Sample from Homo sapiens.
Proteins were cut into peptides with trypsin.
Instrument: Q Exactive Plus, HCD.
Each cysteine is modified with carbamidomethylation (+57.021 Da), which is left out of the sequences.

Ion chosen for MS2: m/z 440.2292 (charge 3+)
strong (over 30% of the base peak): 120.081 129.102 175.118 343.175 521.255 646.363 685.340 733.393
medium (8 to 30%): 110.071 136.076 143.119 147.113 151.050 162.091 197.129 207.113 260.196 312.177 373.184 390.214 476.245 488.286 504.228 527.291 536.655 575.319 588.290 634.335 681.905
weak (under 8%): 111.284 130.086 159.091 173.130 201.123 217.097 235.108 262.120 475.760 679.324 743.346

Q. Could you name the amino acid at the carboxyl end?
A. Arginine, R.

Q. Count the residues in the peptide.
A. A total of 10 residues.

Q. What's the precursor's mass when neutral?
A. 1317.666 Da, obtained as 3 × (m/z − 1.00728).

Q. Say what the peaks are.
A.
y1 +R	175.118
y2 +H	312.177
y4 +FE	588.290
y5 +P	685.340
y5++	343.175
b3 +KFN	390.214
b4 +M	521.255
b5 +I	634.335
b3-NH3	373.184
b4-NH3	504.228
int FN	262.120
Imm-H	110.071
Imm-F	120.081

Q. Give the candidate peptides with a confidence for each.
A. KFNMIPFEHR
Certainty: near certain, 99%

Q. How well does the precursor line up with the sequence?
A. The theoretical m/z is 440.2290, which gives an error of +0.4 ppm.

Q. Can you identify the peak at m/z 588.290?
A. The peak at m/z 588.290 is the ion y4, which here means the last 4 residues (FEHR), charge 1+.